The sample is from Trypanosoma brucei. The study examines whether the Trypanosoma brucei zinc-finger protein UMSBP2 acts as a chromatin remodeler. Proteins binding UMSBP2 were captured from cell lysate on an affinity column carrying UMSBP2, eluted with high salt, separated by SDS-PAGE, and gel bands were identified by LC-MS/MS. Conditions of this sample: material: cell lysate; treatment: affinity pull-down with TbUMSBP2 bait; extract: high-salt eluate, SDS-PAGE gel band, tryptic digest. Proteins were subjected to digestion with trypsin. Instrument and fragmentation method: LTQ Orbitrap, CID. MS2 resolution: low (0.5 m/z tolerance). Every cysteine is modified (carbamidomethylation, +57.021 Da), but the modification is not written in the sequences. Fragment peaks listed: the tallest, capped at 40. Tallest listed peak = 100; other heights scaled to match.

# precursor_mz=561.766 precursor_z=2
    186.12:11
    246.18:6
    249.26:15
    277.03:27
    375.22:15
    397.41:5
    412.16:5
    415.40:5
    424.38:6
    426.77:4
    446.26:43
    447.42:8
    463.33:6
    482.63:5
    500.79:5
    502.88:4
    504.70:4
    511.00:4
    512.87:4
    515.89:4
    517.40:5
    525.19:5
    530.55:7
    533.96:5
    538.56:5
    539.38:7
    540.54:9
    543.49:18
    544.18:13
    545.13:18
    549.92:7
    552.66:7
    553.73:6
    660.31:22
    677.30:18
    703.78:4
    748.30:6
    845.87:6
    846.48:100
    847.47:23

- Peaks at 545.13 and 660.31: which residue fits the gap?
  A residue mass of 115.03, that of aspartate (D), matches the observed gap of 115.18.

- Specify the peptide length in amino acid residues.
  9 residues in total.

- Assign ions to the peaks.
  y2+ +AR (246.18), y3+ +E (375.22), y4+ +A (446.26), y5+ +V (545.13), y6+ +D (660.31), y7+ +W (846.48), b2+ +FE (277.03), b3+ +W (463.33), b5+ +DV (677.30), b6+ +A (748.30), a2+ (249.26), y4+ M+1 (447.42), y7+ M+1 (847.47)

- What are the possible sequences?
  1) FEWDVAEAR | 0.99